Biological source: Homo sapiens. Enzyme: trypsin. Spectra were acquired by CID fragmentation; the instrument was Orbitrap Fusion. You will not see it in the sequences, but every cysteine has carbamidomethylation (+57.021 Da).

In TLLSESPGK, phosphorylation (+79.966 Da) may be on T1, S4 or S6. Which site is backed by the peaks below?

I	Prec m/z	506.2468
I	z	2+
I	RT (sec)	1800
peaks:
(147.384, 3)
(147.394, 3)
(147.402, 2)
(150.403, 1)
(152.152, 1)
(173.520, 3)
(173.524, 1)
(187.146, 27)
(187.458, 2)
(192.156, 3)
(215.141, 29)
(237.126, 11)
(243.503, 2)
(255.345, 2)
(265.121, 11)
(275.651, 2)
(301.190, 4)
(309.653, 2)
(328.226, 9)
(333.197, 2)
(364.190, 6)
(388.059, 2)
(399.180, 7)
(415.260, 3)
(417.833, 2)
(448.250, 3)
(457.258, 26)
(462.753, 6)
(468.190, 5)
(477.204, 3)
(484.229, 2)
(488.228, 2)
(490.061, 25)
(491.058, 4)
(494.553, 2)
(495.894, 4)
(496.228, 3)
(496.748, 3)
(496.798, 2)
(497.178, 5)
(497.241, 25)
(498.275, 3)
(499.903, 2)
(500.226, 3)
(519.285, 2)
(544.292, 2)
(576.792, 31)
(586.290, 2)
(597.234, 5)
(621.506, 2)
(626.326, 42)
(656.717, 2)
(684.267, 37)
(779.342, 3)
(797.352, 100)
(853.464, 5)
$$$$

Ion(s) b4 at 415.260, y4 at 468.190 and y5 at 597.234: match for S6, no match for S4. What is seen for b2 at 215.141, y6 at 684.267 and y7 at 797.352 fits S6 and does not fit T1. S6 carries the modification: TLLSES[Phospho]PGK.

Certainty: 0.99
Annotated peaks: 187.146 (a2) | 215.141 (b2) | 301.190 (y3) | 328.226 (b3) | 399.180 (y7²⁺) | 415.260 (b4) | 457.258 (p-H3PO4²⁺) | 468.190 (y4) | 497.241 (p-H2O²⁺) | 586.290 (y6-H3PO4) | 597.234 (y5) | 684.267 (y6) | 779.342 (y7-H2O) | 797.352 (y7)